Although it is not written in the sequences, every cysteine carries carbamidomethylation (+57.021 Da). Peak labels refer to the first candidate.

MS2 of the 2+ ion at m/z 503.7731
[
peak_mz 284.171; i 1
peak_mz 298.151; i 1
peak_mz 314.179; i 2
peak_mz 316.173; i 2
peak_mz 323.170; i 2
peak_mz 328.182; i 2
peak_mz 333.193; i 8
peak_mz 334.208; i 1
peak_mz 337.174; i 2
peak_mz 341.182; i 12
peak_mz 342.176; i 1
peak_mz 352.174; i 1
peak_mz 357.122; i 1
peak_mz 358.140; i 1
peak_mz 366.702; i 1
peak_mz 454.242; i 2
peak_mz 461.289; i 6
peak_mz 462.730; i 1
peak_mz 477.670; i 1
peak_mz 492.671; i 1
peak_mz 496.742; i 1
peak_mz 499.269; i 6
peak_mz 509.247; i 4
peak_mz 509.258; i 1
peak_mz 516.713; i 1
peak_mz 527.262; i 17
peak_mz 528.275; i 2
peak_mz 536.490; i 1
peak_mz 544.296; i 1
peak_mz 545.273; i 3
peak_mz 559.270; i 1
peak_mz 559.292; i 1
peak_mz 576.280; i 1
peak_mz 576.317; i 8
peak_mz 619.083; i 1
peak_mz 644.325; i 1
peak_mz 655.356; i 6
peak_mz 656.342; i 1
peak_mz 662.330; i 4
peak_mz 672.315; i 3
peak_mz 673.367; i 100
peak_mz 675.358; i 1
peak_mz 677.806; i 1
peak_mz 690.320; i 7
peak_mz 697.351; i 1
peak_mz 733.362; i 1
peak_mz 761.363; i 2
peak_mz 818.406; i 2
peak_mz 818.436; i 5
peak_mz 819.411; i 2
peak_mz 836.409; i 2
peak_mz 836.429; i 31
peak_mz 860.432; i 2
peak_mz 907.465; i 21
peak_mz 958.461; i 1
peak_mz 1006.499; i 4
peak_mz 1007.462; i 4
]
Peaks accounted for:
673.367	y5
836.429	y6
907.465	y7
527.262	internal-PDKW
341.182	internal-PDK
576.317	y4
333.193	y2
655.356	y5-H2O
461.289	y3
819.411	y6-NH3
328.182	y5-H2O++
860.432	b7
454.242	y7++
559.292	y4-NH3
656.342	b6-H2O
Match: VAYPDKWK
Certainty: high
Modified residues: none
Mass error: +3.3 ppm
Share of listed intensity explained: 72%
Cleavages seen: 7 of 7
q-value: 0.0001
Observed mass: 1005.532 Da
Order taken from the database: none

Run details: Source organism: Chryseobacterium nematophagum. The proteins had been digested by trypsin. Mass spectrometer: timsTOF HT.